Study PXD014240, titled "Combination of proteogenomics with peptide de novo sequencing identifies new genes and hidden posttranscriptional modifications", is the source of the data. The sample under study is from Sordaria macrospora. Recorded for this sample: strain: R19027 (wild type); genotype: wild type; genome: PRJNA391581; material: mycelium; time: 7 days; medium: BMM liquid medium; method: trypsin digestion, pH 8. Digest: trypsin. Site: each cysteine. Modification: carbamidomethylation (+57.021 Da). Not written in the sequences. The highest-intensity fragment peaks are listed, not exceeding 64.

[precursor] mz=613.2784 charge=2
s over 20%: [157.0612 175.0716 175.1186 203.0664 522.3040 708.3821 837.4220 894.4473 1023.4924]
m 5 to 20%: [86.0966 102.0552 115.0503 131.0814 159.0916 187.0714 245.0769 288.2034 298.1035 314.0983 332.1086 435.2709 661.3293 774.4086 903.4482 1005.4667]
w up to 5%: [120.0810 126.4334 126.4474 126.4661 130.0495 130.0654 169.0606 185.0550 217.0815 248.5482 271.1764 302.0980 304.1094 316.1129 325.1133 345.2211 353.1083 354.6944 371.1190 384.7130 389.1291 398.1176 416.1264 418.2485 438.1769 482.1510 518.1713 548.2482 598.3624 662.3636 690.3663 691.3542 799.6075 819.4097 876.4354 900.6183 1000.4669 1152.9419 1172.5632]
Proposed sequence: SDEGEWSFLR
Confidence in the match: firm
Other candidates: -
Monoisotopic mass: 1224.5411 Da
Mass error: +0.9 ppm
Explained intensity: 85%
Backbone bonds with an ion: 8 of 9
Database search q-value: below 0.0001
Source protein: FACT complex subunit (SMACR_03231, A0A8S8ZZT4)
Species: Sordaria macrospora
Measured neutral mass: 1224.542 Da
Order taken from the database: S1-D2
Peak identities: y1 (175.1186), y2 (288.2034), y3 (435.2709), y4 (522.3040), y5 (708.3821), y5^2 (354.6944), y6 (837.4220), y7 (894.4473), y8 (1023.4924), b2 (203.0664), b3 (332.1086), b4 (389.1291), b5 (518.1713), y2-17 (271.1764), y3-17 (418.2485), y5-18 (690.3663), y5-17 (691.3542), y6-18 (819.4097), y7-18 (876.4354), y8-18 (1005.4667), b2-18 (185.0550), b3-18 (314.0983), b4-18 (371.1190), a2 (175.0716), a3 (304.1094), int(EG-18) (169.0606), int(EG) (187.0714), int(DE-28) (217.0815), int(DE) (245.0769), int(EGE-18) (298.1035), int(DEG) (302.0980), int(EGE) (316.1129), imm(L/I) (86.0966), imm(E) (102.0552), imm(F) (120.0810), imm(W) (159.0916)